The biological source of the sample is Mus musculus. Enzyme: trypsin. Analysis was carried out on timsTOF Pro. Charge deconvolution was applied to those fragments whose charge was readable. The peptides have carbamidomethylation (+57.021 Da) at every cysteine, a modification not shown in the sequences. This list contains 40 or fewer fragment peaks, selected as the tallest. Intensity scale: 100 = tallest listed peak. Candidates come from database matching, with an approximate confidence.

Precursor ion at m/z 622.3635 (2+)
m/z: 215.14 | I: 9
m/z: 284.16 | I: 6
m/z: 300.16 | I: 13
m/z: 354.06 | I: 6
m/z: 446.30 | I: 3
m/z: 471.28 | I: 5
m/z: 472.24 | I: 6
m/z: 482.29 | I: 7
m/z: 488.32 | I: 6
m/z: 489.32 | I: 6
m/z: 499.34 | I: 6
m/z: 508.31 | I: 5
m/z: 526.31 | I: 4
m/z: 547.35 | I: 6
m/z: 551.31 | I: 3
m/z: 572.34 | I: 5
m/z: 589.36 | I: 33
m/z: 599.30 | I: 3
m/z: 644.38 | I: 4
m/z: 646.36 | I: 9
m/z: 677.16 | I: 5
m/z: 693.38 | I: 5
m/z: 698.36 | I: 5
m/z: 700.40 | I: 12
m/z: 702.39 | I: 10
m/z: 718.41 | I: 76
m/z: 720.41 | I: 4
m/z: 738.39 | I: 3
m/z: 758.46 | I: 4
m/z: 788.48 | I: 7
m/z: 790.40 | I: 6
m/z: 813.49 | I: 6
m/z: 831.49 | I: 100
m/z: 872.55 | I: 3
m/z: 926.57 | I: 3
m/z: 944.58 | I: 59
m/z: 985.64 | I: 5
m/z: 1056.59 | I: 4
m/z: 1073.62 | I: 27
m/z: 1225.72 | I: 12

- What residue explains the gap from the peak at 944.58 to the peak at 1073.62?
  gap=129.04; residue=glutamate (E); residue mass=129.04

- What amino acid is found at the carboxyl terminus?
  The residue is arginine (R).

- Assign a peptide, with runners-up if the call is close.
  GLELLETSLLR (confidence 0.99)

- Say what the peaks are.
  831.49 y7, 718.41 y6, 944.58 y8, 589.36 y5, 1073.62 y9, 300.16 b3, 700.40 y6-H2O, 488.32 y4, 813.49 y7-H2O, 508.31 b5-H2O, 572.34 y5-NH3, 1056.59 y9-NH3, 926.57 y8-H2O

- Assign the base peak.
  Assignment for m/z 831.49: y7, i.e. the last 7 residues (LETSLLR), charge 1+.

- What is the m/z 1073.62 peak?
  mz=1073.62; ion=y9; description=the last 9 residues (ELLETSLLR), charge 1+

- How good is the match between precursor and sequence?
  Calculated m/z: 622.3665; error: -4.7 ppm.